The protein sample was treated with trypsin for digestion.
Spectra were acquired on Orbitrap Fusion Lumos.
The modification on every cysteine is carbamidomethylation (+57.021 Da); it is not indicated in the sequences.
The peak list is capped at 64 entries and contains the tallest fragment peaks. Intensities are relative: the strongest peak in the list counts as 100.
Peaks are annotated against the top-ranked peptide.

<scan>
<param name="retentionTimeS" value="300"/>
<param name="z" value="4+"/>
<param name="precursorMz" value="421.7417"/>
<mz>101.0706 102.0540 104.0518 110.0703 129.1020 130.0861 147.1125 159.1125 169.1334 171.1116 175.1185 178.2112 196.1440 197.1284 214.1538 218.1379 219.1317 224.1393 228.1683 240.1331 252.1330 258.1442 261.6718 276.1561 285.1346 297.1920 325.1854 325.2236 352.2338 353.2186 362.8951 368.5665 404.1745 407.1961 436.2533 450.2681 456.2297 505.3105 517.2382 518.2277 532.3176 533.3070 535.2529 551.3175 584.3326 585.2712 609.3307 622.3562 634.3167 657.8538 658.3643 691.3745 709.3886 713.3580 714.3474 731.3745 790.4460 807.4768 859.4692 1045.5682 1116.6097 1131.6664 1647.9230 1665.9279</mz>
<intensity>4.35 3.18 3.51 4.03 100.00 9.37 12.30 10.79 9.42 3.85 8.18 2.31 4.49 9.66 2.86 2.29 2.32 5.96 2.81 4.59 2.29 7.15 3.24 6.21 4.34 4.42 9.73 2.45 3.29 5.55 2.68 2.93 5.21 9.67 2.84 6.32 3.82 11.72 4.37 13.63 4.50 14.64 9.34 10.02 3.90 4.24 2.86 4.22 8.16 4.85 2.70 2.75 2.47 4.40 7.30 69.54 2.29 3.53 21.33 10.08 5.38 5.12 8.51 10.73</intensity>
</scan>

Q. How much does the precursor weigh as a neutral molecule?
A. 1682.938 Da, where the mass equals 4 times (m/z − 1.00728).

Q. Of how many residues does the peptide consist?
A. Length: 15 residues.

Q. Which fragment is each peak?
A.
147.11 y1 +K
276.16 y2 +E
407.20 y3 +M
535.25 y4 +Q
634.32 y5 +V
731.37 y6 +P
859.47 y7 +K
1045.57 y9 +SV
1116.61 y10 +A
609.33 y11²⁺ +T
657.85 y12²⁺ +P
129.10 y1-H2O
130.09 y1-NH3
258.14 y2-H2O
517.24 y4-H2O
518.23 y4-NH3
713.36 y6-H2O
714.35 y6-NH3
224.14 b2-H2O
352.23 b3-H2O
353.22 b3-NH3
450.27 b4-NH3
551.32 b5-NH3
622.36 b6-NH3
709.39 b7-NH3
807.48 b8-H2O
101.07 a1
214.15 a2
169.13 internal PV-CO
197.13 internal PV
228.17 internal VK
325.19 internal PVQ
325.22 internal VKP
456.23 internal PVQM
585.27 internal PVQME
102.05 imm. E
104.05 imm. M

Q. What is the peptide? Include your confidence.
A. {"QLKPTASVKPVQMEK": "confident, 99%"}

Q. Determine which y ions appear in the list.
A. y1, y2, y3, y4, y5, y6, y7, y9, y10, y11 and y12.

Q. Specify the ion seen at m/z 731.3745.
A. m/z 731.3745: y6, the last 6 residues (PVQMEK), charge 1+.